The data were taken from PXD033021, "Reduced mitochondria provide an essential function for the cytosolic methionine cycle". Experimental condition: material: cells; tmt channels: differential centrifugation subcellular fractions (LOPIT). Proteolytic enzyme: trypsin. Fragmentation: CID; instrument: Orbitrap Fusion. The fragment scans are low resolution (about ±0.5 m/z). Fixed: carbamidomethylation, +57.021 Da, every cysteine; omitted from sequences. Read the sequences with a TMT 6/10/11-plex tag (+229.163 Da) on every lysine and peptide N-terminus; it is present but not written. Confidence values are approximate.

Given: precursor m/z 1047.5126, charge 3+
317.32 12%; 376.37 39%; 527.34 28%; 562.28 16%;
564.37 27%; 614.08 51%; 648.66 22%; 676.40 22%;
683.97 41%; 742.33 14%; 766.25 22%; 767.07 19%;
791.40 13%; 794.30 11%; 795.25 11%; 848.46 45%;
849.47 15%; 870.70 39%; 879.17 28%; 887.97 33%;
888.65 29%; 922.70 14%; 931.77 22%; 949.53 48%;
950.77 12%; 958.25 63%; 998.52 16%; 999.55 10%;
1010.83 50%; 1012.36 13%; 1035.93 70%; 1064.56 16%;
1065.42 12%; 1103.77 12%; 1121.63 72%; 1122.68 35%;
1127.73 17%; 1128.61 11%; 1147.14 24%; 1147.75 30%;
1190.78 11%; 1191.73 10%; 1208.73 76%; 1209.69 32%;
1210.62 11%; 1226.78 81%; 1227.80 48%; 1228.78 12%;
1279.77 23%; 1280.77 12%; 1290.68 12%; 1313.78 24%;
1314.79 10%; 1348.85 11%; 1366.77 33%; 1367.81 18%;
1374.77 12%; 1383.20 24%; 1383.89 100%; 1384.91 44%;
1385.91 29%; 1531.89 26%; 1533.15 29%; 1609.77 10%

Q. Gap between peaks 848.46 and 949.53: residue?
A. The peaks are 101.07 apart, matching threonine (T) with residue mass 101.05.

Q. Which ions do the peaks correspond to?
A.
376.37 → y1 +K
562.28 → y2 +W
676.40 → y3 +N
791.40 → y4 +D
848.46 → y5 +G
949.53 → y6 +T
1064.56 → y7 +D
1121.63 → y8 +G
1208.73 → y9 +S
1279.77 → y10 +A
1366.77 → y11 +S
683.97 → y11++
1609.77 → y14 +GDA
958.25 → y17++ +SAF
317.32 → b1 +S
527.34 → b3 +PL
742.33 → b5 +SQ
870.70 → b6 +Q
1127.73 → b8 +QE
1226.78 → b9 +V
1313.78 → b10 +S
1531.89 → b12 +AF
887.97 → b15++ +GDA
931.77 → b16++ +S
1010.83 → b18++ +AS
1147.14 → b21++ +GDT
1383.20 → b25++
922.70 → b16-H2O++
879.17 → y15++ or b15-H2O++
998.52 → b7 or y18-H2O++
849.47 → y5 isotope
1065.42 → y7 isotope
1122.68 → y8 isotope
1128.61 → b8 isotope
1209.69 → y9 isotope
1227.80 → b9 isotope
1280.77 → y10 isotope
1314.79 → b10 isotope

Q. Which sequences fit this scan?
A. SPLSQQQEVSAFGDASASGDTGDNWK, 0.99